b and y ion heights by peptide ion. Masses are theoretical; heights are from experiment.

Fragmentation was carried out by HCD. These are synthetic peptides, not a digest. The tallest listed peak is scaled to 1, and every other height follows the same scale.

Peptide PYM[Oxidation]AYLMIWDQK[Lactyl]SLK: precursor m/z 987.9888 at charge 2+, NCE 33
<peaks>
147.1128 | 0.20 "y1"
260.1969 | 0.07 "y2"
261.1234 | 0.63 "b2"
347.2289 | 0.18 "y3"
408.1588 | 1.00 "b3"
479.1959 | 0.54 "b4"
547.3450 | 0.31 "y4"
642.2592 | 0.30 "b5"
675.4036 | 0.38 "y5"
755.3433 | 0.30 "b6"
790.4305 | 0.41 "y6"
886.3838 | 0.07 "b7"
976.5098 | 0.80 "y7"
1089.5939 | 0.54 "y8"
1220.6344 | 0.67 "y9"
1333.7184 | 0.53 "y10"
1496.7817 | 0.32 "y11"
1567.8188 | 0.26 "y12"
1714.8542 | 0.13 "y13"
</peaks>

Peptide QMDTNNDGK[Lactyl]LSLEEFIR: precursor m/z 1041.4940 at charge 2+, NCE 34
<peaks>
175.1190 | 0.85 "y1"
260.1064 | 0.13 "b2"
288.2030 | 0.23 "y2"
375.1333 | 0.07 "b3"
435.2714 | 0.31 "y3"
564.3140 | 0.36 "y4"
693.3566 | 0.37 "y5"
806.4407 | 0.25 "y6"
893.4727 | 1.00 "y7"
1006.5568 | 0.79 "y8"
1206.6729 | 0.10 "y9"
1263.6943 | 0.57 "y10"
1378.7213 | 0.22 "y11"
1492.7642 | 0.17 "y12"
1606.8071 | 0.09 "y13"
1822.8817 | 0.10 "y15"
</peaks>

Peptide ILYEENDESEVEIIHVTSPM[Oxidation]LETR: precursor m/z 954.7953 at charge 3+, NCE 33
<peaks>
175.1190 | 1.00 "y1"
227.1754 | 0.65 "b2"
276.1666 | 0.26 "y2"
390.2387 | 0.12 "b3"
593.7979 | 0.15 "y10++"
762.3815 | 0.21 "y6"
771.4033 | 0.15 "y13++"
849.4135 | 0.16 "y7"
885.4587 | 0.25 "y15++"
928.9747 | 0.13 "y16++"
950.4612 | 0.60 "y8"
1049.5295 | 0.49 "y9"
1051.0022 | 0.13 "b18++"
1051.0095 | 0.13 "y18++"
1173.0463 | 0.31 "b20++"
1186.5885 | 0.53 "y10"
1299.6726 | 0.43 "y11"
1412.7566 | 0.13 "y12"
1541.7992 | 0.22 "y13"
</peaks>

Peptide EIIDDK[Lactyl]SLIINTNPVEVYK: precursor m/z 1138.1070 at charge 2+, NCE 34
<peaks>
147.1128 | 0.57 "y1"
243.1339 | 0.66 "b2"
310.1761 | 0.59 "y2"
409.2445 | 0.25 "y3"
538.2871 | 0.39 "y4"
586.2719 | 0.14 "b5"
734.4083 | 1.00 "y6"
848.4512 | 0.14 "y7"
949.4989 | 0.29 "y8"
1063.5419 | 0.31 "y9"
1176.6259 | 0.40 "y10"
1289.7100 | 0.20 "y11"
1402.7941 | 0.34 "y12"
1489.8260 | 0.19 "y13"
</peaks>

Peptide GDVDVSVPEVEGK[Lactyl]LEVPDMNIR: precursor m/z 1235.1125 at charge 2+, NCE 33
<peaks>
173.0557 | 0.08 "b2"
175.1190 | 0.25 "y1"
272.1241 | 0.11 "b3"
387.1510 | 0.26 "b4"
486.2195 | 0.07 "b5"
533.2864 | 0.52 "y4"
573.2515 | 0.10 "b6"
745.3661 | 0.74 "y6"
844.4346 | 0.26 "y7"
973.4772 | 0.19 "y8"
1086.5612 | 0.32 "y9"
1343.6987 | 0.29 "y11"
1472.7413 | 0.18 "y12"
1797.9052 | 1.00 "y15"
1984.0056 | 0.08 "y17"
</peaks>

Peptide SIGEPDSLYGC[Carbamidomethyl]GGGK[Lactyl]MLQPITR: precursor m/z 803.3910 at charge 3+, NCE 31
<peaks>
175.1190 | 0.57 "y1"
201.1234 | 0.28 "b2"
243.6554 | 0.04 "y4++"
258.1448 | 0.26 "b3"
276.1666 | 0.27 "y2"
387.1874 | 0.32 "b4"
389.2507 | 0.07 "y3"
486.3035 | 1.00 "y4"
558.3157 | 0.02 "y9++"
599.2672 | 0.02 "b6"
614.3621 | 0.35 "y5"
615.3372 | 0.01 "y11++"
686.2991 | 0.06 "b7"
723.8632 | 0.02 "y13++"
727.4461 | 0.47 "y6"
841.3635 | 0.01 "b16++"
858.4866 | 0.47 "y7"
897.9055 | 0.01 "b17++"
962.4465 | 0.03 "b9"
1011.4928 | 0.02 "y18++"
1058.6027 | 0.09 "y8"
1076.0140 | 0.01 "y19++"
1115.6241 | 0.02 "y9"
1161.0669 | 0.06 "y21++"
1229.6671 | 0.06 "y11"
1236.5201 | 0.03 "b12"
</peaks>